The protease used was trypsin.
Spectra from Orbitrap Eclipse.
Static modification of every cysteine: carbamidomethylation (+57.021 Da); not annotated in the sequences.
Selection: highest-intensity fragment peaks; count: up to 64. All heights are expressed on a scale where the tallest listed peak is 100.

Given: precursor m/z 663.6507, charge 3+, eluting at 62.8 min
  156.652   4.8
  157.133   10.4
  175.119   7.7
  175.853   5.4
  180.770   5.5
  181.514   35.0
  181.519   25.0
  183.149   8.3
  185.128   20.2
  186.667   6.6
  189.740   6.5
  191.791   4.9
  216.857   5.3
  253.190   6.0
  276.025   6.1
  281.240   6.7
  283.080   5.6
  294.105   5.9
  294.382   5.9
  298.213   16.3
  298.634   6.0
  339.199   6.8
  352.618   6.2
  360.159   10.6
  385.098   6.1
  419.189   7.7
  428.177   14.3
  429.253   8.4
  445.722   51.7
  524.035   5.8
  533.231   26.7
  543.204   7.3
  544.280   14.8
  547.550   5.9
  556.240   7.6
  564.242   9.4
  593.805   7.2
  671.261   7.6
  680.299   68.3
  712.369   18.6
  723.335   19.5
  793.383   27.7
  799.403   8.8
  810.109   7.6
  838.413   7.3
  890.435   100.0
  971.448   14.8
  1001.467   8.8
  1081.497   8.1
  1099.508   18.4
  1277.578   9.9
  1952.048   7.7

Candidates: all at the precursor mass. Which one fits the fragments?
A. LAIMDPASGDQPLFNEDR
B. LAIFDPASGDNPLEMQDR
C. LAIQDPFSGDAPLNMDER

Answer: A
Matched b and y ion counts: 17 for A, 3 for B and 4 for C.

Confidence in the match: near certain
Ions assigned:
- 175.119: y1
- 419.189: y3
- 533.231: y4
- 680.299: y5
- 793.383: y6
- 890.435: y7
- 445.722: y7(2+)
- 1277.578: y11
- 723.335: y13(2+)
- 185.128: b2
- 298.213: b3
- 429.253: b4
- 544.280: b5
- 712.369: b7
- 799.403: b8
- 971.448: b10
- 1099.508: b11
- 1001.467: y8-NH3
- 838.413: b9-H2O
- 1081.497: b11-H2O
- 157.133: a2
- 360.159: int(IMD)
- 428.177: int(PASGD)
- 556.240: int(PASGDQ)